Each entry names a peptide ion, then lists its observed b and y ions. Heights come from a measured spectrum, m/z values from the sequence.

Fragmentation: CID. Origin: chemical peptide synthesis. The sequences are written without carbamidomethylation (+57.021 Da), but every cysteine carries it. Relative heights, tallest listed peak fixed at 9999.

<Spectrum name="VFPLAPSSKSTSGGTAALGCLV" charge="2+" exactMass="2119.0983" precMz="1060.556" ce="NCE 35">
<mz_array>344.197 391.201 448.222 457.281 528.318 558.308 561.307 625.371 630.335 632.344 703.381 704.859 709.370 712.403 748.375 780.407 796.901 799.435 804.428 832.420 836.949 861.450 865.460 918.471 927.530 937.488 945.475 1002.017 1005.503 1011.022 1014.562 1106.551 1115.609 1193.583 1202.642 1259.663 1316.684 1321.678 1408.710 1417.732 1488.769 1495.742 1559.806 1592.795 1663.832 1672.891 1729.912 1776.916 1873.969 1889.943</mz_array>
<intensity_array>141 88 241 178 1365 9 525 51 26 573 299 226 37 142 50 209 821 195 145 680 464 285 273 668 513 9999 751 1608 631 301 349 218 513 412 815 204 213 197 255 491 815 152 961 3930 525 1048 170 50 49 26</intensity_array>
<ann>"b3" "y3" "y4" "b4" "b5" "b11++" "y5" "b6" "b13++" "y6" "y7" "y15++" "b15++" "b7" "y16++" "b17++" "y17++" "b8" "y8" "y18++" "b18++" "y9" "b19++" "y10" "b9" "y20++" "b20++" "b21++" "y11" "y21++" "b10" "y12" "b11" "y13" "b12" "b13" "b14" "y14" "y15" "b15" "b16" "y16" "b17" "y17" "y18" "b18" "b19" "y19" "y20" "b20"</ann>
</Spectrum>

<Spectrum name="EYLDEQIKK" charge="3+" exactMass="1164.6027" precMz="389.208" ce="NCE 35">
<mz_array>138.108 147.113 194.650 258.679 275.208 293.113 323.200 380.714 388.292 406.197 437.256 510.256 516.350 518.787 521.224 645.393 650.267 760.420 873.504 891.409</mz_array>
<intensity_array>14 36 23 380 859 22 1767 9999 15 6 4340 4 13 36 15 3 5 6 8 1</intensity_array>
<ann>"y2++" "y1" "y3++" "y4++" "y2" "b2" "y5++" "y6++" "y3" "b3" "y7++" "b8++" "y4" "y8++" "b4" "y5" "b5" "y6" "y7" "b7"</ann>
</Spectrum>

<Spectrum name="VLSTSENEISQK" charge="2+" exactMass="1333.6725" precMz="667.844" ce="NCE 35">
<mz_array>213.160 275.171 300.192 362.203 401.239 467.727 475.287 488.271 518.251 561.767 604.330 617.314 618.309 718.373 731.357 847.416 860.400 934.448 973.484 1035.495 1060.516 1122.527 1188.574 1235.611</mz_array>
<intensity_array>1238 185 581 4274 214 256 1463 309 183 4787 631 613 1382 2080 226 2087 793 3330 2048 2341 361 9999 565 89</intensity_array>
<ann>"b2" "y2" "b3" "y3" "b4" "y8++" "y4" "b5" "y9++" "y10++" "y5" "b6" "y11++" "y6" "b7" "y7" "b8" "y8" "b9" "y9" "b10" "y10" "b11" "y11"</ann>
</Spectrum>

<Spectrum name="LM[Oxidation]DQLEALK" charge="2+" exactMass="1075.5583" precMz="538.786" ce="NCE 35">
<mz_array>230.642 260.197 261.127 287.184 331.234 351.213 376.154 408.727 460.277 482.244 504.212 573.361 617.296 701.419 746.339 816.446 817.376 930.460 963.482</mz_array>
<intensity_array>12 363 1092 13 1260 30 443 144 1214 2120 798 1018 616 980 607 9999 3044 1098 749</intensity_array>
<ann>"y4++" "y2" "b2" "y5++" "y3" "y6++" "b3" "y7++" "y4" "y8++" "b4" "y5" "b5" "y6" "b6" "y7" "b7" "b8" "y8"</ann>
</Spectrum>

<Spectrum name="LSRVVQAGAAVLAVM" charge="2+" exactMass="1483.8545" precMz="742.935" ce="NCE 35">
<mz_array>249.127 320.164 357.224 406.243 433.248 456.293 477.280 526.814 532.316 555.361 583.356 603.353 618.875 642.876 668.409 674.391 683.420 686.392 731.412 754.457 802.449 811.478 882.516 930.508 953.553 1029.576 1052.621 1128.645 1165.705 1236.742 1284.746 1335.811</mz_array>
<intensity_array>475 274 172 94 779 191 626 1352 373 3620 4394 749 9999 48 6083 157 801 815 232 554 281 177 823 674 973 73 2690 46 1244 1338 11 45</intensity_array>
<ann>"y2" "y3" "b3" "b8++" "y4" "b4" "b10++" "b11++" "y5" "b5" "b12++" "y6" "b13++" "y13++" "b14++" "y7" "b6" "y14++" "y8" "b7" "y9" "b8" "b9" "y10" "b10" "y11" "b11" "y12" "b12" "b13" "y13" "b14"</ann>
</Spectrum>